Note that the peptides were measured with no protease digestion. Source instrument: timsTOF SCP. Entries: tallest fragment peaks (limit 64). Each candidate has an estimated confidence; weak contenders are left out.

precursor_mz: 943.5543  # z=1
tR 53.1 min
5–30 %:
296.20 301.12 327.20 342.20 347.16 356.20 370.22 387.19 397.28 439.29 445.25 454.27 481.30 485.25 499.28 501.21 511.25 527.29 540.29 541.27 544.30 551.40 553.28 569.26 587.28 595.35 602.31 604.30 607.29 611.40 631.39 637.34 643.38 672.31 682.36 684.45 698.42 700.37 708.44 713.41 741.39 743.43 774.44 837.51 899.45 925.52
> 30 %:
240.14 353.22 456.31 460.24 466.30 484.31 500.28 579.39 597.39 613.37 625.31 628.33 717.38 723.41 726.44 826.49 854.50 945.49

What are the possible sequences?
LLIGSLEQA (almost certain, 98%)

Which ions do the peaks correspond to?
y3 at 347.16, y4 at 460.24, y6 at 604.30, y7 at 717.38, b4 at 397.28, b5 at 484.31, b6 at 597.39, b7 at 726.44, b8 at 854.50, y6-NH3 at 587.28, y7-NH3 at 700.37, b5-H2O at 466.30, b6-H2O at 579.39, b7-H2O at 708.44, a8 at 826.49, internal-GSLE at 387.19

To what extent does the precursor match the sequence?
Expected m/z 943.5459; deviation +8.9 ppm.